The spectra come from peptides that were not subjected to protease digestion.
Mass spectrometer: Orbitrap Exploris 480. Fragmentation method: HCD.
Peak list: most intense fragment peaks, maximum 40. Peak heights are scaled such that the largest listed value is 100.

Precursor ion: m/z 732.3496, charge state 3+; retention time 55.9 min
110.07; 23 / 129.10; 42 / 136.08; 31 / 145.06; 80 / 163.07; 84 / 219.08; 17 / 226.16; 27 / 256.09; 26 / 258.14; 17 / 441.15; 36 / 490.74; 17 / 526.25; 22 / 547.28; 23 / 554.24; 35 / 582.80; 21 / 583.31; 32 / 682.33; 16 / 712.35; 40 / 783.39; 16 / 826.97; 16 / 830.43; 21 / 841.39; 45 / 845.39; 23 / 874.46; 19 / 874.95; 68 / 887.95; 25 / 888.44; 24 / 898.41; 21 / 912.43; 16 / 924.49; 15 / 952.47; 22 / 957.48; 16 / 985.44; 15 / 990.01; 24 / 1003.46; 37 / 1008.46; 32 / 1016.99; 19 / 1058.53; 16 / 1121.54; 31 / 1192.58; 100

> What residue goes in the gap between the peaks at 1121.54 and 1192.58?
A gap of 71.04 fits alanine (A), residue mass 71.04.

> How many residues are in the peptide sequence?
Residues: 19.

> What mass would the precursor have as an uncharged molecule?
In daltons, 2194.027, from (m/z − 1.00728) × 3.

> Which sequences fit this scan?
- DMGHLKYYLAPKIEDEEGS, 0.99

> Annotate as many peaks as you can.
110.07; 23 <immonium H> / 129.10; 42 <unknown> / 136.08; 31 <immonium Y> / 145.06; 80 <y2-H2O> / 163.07; 84 <y2> / 219.08; 17 <a2> / 226.16; 27 <internal PK> / 256.09; 26 <unknown> / 258.14; 17 <unknown> / 441.15; 36 <b4> / 490.74; 17 <unknown> / 526.25; 22 <unknown> / 547.28; 23 <unknown> / 554.24; 35 <b5> / 582.80; 21 <unknown> / 583.31; 32 <internal PKIED> / 682.33; 16 <b6> / 712.35; 40 <internal PKIEDE> / 783.39; 16 <unknown> / 826.97; 16 <unknown> / 830.43; 21 <b14^2> / 841.39; 45 <unknown> / 845.39; 23 <b7> / 874.46; 19 <unknown> / 874.95; 68 <unknown> / 887.95; 25 <b15^2> / 888.44; 24 <unknown> / 898.41; 21 <unknown> / 912.43; 16 <unknown> / 924.49; 15 <unknown> / 952.47; 22 <b16^2> / 957.48; 16 <unknown> / 985.44; 15 <y9-H2O> / 990.01; 24 <unknown> / 1003.46; 37 <y9> / 1008.46; 32 <b8> / 1016.99; 19 <b17^2> / 1058.53; 16 <unknown> / 1121.54; 31 <b9> / 1192.58; 100 <b10>

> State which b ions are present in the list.
b4, b5, b6, b7, b8, b9, b10, b14, b15, b16 and b17.

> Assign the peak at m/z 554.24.
m/z 554.24, ion b5, the first 5 residues (DMGHL), charge 1+.

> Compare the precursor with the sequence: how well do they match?
The calculated m/z equals 732.3490; accordingly, the error equals +0.8 ppm.

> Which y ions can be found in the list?
y2 and y9.